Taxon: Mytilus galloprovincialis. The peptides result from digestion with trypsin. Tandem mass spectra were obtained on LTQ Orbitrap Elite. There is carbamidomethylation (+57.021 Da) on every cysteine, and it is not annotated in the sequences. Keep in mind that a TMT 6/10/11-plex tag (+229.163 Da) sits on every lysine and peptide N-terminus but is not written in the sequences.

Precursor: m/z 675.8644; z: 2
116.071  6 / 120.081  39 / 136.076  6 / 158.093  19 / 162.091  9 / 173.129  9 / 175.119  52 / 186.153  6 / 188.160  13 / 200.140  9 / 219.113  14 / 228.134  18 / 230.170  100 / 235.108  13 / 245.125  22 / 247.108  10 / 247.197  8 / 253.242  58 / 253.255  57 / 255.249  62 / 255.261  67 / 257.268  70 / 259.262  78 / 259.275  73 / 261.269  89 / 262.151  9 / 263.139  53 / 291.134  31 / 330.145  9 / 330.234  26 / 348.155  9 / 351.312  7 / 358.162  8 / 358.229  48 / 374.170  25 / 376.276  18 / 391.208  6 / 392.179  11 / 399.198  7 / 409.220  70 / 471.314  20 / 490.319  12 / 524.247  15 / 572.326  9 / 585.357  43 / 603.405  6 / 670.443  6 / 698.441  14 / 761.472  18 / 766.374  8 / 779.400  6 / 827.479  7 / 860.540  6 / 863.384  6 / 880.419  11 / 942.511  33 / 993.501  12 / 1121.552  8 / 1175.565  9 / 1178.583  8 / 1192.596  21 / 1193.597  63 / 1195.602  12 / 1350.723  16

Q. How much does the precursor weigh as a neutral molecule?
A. The m/z less the proton mass (1.00728), all multiplied by 2, is 1349.714 Da.

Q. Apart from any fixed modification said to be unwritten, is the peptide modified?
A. Modifications to report: none.

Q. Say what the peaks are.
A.
175.119: y1
262.151: y2
409.220: y3
524.247: y4
766.374: y6
880.419: y7
993.501: y8
358.229: b1
471.314: b2
585.357: b3
698.441: b4
827.479: b5
942.511: b6
158.093: y1-NH3
245.125: y2-NH3
391.208: y3-H2O
863.384: y7-NH3
330.234: a1
670.443: a4
1350.723: precursor
358.162: internal-LED
120.081: immonium F
230.170: cleaved tag

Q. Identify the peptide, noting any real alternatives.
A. QLNLEDFSR (confident, 99%)

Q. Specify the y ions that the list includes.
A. y1, y2, y3, y4, y6, y7 and y8.

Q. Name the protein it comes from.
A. Acyclic terpene utilisation N-terminal domain-containing protein (MGAL_10B047402, A0A8B6HD83), residues 391 to 399; number of other genes with the same peptide: 1.